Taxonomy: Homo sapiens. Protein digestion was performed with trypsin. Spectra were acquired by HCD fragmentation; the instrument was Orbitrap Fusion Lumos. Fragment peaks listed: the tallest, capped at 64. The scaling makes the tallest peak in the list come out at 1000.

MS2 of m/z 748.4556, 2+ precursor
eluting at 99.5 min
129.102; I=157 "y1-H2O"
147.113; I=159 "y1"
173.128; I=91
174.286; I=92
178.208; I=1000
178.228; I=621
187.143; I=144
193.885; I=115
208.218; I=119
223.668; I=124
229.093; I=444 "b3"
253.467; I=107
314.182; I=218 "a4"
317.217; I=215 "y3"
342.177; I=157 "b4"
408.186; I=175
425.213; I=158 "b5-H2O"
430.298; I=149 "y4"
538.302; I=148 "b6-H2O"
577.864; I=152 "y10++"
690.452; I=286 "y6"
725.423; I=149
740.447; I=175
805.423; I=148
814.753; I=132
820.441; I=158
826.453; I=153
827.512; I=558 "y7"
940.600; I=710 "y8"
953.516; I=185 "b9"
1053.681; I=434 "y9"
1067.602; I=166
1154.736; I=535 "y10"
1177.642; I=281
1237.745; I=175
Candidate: GGNLTLLHFLLGLK - 0.99
Modified residues: none | Formula: C71H118N18O17 | Theoretical neutral mass: 1494.8922 Da | Protein: Nucleolar pre-ribosomal-associated protein 1 (URB1, O60287) | Protein positions: 335-348 | Organism: Homo sapiens